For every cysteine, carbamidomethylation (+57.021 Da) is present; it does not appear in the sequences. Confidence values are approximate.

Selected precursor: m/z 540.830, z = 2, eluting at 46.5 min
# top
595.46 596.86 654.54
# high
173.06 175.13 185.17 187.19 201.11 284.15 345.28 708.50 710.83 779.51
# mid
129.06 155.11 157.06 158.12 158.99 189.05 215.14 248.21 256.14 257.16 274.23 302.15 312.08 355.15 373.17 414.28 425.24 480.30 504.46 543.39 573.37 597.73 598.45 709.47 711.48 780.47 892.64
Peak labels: 175.13 [y1+]; 312.08 [y2+]; 425.24 [y3+]; 595.46 [y5+]; 708.50 [y6+]; 779.51 [y7+]; 892.64 [y8+]; 189.05 [b2+]; 302.15 [b3+]; 373.17 [b4+]; 543.39 [b6+]; 157.06 [y1-H2O+]; 284.15 [b3-H2O+]; 355.15 [b4-H2O+]; 274.23 [a3+]; 709.47 [y6+ isotope]; 780.47 [y7+ isotope]
Best hit: STIALGILHR (very strong)
Cleavages seen: 8 of 9; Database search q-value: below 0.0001; Observed mass: 1079.645 Da

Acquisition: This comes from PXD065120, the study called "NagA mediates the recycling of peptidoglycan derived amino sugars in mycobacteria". The sample was obtained from Mycolicibacterium smegmatis. Sample details: material: whole cells; medium: Middlebrook 7H9; time: mid-exponential phase (OD600 0.8); genotype: wild type. Proteins were proteolysed with trypsin. Spectra from Orbitrap Fusion. Expect fragment mass errors of up to 0.5 m/z.